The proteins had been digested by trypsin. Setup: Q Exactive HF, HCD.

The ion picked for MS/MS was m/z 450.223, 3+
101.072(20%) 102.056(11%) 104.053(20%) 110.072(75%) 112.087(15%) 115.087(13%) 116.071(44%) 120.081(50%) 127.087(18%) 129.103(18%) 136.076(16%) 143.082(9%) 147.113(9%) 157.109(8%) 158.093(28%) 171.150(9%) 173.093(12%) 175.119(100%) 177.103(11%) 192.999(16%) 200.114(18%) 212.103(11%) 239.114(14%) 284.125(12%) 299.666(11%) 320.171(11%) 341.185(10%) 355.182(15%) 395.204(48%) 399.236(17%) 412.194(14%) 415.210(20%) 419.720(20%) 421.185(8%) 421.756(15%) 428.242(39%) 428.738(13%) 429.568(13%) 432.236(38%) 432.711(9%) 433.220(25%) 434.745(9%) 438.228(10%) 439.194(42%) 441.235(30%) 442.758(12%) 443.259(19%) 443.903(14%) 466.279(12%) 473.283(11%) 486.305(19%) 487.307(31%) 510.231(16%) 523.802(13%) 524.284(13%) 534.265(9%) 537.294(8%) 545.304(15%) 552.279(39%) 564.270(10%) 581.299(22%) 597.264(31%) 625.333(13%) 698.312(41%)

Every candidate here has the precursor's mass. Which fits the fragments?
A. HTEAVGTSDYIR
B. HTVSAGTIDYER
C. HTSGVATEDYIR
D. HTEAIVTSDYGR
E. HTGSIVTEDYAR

D: HTEAIVTSDYGR. Matched b and y ions by option: 3 for A, 2 for B, 2 for C, 8 for D and 2 for E.

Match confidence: very strong, 99%
Fragment assignments: 102.06: imm. E, 110.07: imm. H, 112.09: imm. R-NH3, 136.08: imm. Y, 157.11: y1-H2O, 158.09: y1-NH3, 175.12: y1, 239.11: b2, 395.20: y3, 421.19: b4-H2O, 439.19: b4, 510.23: y4, 524.28: a5, 534.27: b5-H2O, 552.28: b5, 597.26: y5, 698.31: y6